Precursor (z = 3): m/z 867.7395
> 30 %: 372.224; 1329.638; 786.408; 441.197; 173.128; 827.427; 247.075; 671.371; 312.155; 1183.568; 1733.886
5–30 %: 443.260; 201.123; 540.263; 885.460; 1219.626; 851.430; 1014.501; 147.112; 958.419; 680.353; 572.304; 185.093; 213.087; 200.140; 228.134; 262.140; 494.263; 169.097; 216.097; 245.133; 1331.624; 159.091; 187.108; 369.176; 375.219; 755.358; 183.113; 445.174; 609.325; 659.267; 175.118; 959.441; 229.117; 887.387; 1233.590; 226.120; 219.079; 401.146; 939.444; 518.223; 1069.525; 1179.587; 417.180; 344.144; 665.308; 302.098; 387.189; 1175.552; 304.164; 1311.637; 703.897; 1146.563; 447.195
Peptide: MDVTAPDVEVSQPSMEVDVEAPGAK
Confidence: 0.99
Next best: none
Modifications: none | Calculated monoisotopic mass: 2600.1986 Da | Precursor mass error: -0.7 ppm | Bonds covered: 13 of 24 | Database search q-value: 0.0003 | From protein: Protein AHNAK2 (AHNAK2, Q8IVF2) | Protein positions: 3260-3284 | Protein's organism: Homo sapiens
What each peak is:
y1 147.112
y4 372.224
y5 443.260
y6 572.304
y7 671.371
y8 786.408
y9 885.460
y10 1014.501
y13 1329.638
b2 247.075
b4 447.195
b5 518.223
b9 958.419
y2-H2O 200.140
y2-NH3 201.123
y13-H2O 1311.637
a2 219.079
int AP 169.097
int PS 185.093
int VS 187.108
int PD 213.087
int SQ 216.097
int QP 226.120
int VE 229.117
int PDV 312.155
int DVE 344.144
int DVTA 387.189
int PDVE 441.197
int PSME 445.174
int PDVEV 540.263
int PSMEVD 659.267

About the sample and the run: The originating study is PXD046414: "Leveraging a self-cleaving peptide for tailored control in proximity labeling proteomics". The sample was sourced from Homo sapiens. Peptides were generated by digestion with trypsin. MS used: Q Exactive HF. These are deconvoluted peaks, so an ion of higher charge, the precursor included, can appear at its 1+ m/z.